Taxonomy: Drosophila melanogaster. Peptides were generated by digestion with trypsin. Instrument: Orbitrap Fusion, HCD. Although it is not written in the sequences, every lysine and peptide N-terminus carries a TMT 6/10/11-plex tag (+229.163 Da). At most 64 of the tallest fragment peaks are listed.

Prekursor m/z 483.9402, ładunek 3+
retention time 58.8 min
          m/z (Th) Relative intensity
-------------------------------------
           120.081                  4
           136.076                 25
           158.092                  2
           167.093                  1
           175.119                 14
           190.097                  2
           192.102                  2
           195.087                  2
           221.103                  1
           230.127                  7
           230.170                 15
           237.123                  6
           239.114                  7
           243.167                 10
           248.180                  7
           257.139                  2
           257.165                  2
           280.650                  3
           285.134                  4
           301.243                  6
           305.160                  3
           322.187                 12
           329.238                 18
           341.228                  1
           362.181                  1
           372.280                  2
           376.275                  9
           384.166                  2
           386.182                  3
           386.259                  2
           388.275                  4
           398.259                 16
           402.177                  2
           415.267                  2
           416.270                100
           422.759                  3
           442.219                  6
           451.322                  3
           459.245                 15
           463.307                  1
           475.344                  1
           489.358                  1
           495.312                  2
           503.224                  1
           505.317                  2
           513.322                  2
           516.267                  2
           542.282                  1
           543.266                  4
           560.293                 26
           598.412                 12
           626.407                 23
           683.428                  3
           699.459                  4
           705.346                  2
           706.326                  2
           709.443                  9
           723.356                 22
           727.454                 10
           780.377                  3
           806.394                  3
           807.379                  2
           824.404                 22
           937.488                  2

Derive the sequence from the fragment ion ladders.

Precursor (3+) at m/z 483.9402: neutral mass 1448.799 Da.

Beginning at water plus a proton (19.018), read the y ions from the C-terminus:
y1 376.275: +357.257 = K(+229.16)
y3 626.407: +250.132 = possibly H + L/I
y4 727.454: +101.047 = T
Remainder from the last y ion to MH+: 722.35 = a gap (residues unknown)

b ladder as read from the N-terminus, with a proton (1.007) as the base:
b 560.293: +559.286 = a gap (residues unknown)
b 723.356: +163.063 = Y
b 824.404: +101.048 = T
b 937.488: +113.084 = L/I
Step from the last b ion to MH+ less water: 494.31 = possibly H + K(+229.16)

b 937.488 plus y 376.275 differs from the neutral mass plus two protons by 137.05 = H

From these steps alone: <gap 559.286>YTLHK. Read L as L or I.

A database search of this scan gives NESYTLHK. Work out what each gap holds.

(tmt)-NES accounts for the 559.286 gap (calc. 559.280).
Whole peptide: calculated 1448.803 Da, measured 1448.799.

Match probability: 90%
Matched peaks: 136.08 (immonium Y), 230.17 (intact tag), 376.28 (y1), 542.28 (b3-18), 543.27 (b3-17), 560.29 (b3), 626.41 (y3), 705.35 (b4-18), 706.33 (b4-17), 709.44 (y4-18), 723.36 (b4), 727.45 (y4), 806.39 (b5-18), 807.38 (b5-17), 824.40 (b5), 937.49 (b6)